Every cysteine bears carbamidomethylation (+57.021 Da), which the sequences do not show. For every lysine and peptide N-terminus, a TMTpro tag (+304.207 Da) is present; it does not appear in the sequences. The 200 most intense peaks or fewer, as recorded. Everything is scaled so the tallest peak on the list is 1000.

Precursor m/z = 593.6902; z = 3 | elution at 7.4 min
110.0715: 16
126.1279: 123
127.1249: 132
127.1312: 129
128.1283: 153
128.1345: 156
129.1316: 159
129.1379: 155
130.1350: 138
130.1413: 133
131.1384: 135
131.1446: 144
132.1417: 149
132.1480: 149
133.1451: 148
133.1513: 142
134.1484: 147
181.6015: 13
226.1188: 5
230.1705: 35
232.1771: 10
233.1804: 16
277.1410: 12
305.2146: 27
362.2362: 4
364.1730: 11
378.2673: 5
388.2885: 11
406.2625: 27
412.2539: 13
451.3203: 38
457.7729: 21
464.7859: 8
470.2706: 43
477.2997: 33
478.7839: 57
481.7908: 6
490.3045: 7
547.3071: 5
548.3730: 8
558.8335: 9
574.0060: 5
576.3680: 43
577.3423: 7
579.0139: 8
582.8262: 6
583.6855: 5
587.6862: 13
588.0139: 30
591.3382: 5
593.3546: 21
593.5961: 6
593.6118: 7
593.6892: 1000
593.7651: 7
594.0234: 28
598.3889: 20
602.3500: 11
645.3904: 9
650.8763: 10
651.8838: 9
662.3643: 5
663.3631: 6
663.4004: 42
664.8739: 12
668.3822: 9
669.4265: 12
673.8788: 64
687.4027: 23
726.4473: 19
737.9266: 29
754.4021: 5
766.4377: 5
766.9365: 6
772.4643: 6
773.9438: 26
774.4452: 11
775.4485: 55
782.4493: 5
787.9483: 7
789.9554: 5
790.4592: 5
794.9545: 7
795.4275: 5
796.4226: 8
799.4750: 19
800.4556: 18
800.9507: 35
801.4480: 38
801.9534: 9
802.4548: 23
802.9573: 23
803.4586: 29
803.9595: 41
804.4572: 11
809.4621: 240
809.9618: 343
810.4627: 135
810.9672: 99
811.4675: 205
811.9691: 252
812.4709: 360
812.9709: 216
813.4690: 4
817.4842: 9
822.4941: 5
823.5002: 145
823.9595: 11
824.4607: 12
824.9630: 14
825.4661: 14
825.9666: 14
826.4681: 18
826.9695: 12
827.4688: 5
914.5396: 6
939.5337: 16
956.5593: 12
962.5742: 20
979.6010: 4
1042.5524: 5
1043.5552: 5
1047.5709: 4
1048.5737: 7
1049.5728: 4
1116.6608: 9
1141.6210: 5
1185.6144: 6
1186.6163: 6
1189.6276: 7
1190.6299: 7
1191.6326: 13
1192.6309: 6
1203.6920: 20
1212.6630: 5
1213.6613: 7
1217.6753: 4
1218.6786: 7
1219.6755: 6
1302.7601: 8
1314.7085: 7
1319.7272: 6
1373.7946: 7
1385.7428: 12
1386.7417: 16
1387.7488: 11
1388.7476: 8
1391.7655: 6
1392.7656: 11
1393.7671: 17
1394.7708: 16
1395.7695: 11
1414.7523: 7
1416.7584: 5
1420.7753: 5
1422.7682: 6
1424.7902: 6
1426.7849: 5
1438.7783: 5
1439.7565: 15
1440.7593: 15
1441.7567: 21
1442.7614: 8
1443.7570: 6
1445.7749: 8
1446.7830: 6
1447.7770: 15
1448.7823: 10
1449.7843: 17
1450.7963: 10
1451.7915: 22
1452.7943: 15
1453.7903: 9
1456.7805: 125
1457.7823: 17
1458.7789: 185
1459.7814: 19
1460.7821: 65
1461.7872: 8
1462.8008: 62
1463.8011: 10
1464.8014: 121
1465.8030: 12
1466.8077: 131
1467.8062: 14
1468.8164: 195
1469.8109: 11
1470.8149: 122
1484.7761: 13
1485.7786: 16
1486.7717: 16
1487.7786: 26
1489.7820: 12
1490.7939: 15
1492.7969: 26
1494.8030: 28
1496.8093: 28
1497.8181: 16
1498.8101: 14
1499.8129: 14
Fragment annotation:
451.3203: y1
598.3889: y2
669.4265: y3
726.4473: y4
823.5002: y5
412.2539: y5^2
979.6010: y6
490.3045: y6^2
1116.6608: y7
558.8335: y7^2
1203.6920: y8
602.3500: y8^2
1302.7601: y9
1373.7946: y10
687.4027: y10^2
406.2625: b1
477.2997: b2
576.3680: b3
663.4004: b4
800.4556: b5
956.5593: b6
478.7839: b6^2
591.3382: b9^2
664.8739: b10^2
962.5742: y6-NH3
481.7908: y6-NH3^2
645.3904: b4-H2O
782.4493: b5-H2O
939.5337: b6-NH3
470.2706: b6-NH3^2
547.3071: b8-NH3^2
582.8262: b9-NH3^2
378.2673: a1
548.3730: a3
772.4643: a5
587.6862: precursor-H2O^3
588.0139: precursor-NH3^3
593.6892: precursor^3
110.0715: H immonium
305.2146: whole tag
126.1279: tag reporter
127.1249: tag reporter
127.1312: tag reporter
128.1283: tag reporter
128.1345: tag reporter
129.1316: tag reporter
129.1379: tag reporter
130.1350: tag reporter
130.1413: tag reporter
131.1384: tag reporter
131.1446: tag reporter
132.1417: tag reporter
132.1480: tag reporter
133.1451: tag reporter
133.1513: tag reporter
134.1484: tag reporter
594.0234: precursor^3 M+1
Candidates:
1. TAVSHRPGAFK (99%)
PTMs: only the fixed ones | Monoisotopic mass: 1778.0448 Da | Error: +2.2 ppm | Intensity explained: 48% | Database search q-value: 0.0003 | From protein: Myeloid-derived growth factor (Mydgf, Q9CPT4) | Protein positions: 139-149 | Residues the ladder does not order: none

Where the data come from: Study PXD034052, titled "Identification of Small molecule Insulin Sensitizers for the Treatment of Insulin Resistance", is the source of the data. Species of origin: Mus musculus. Experimental condition: multiplex: pooled TMTpro-16plex channels of mixed experimental conditions. Cleaved with trypsin. Note that the data were acquired on Orbitrap Eclipse with HCD fragmentation.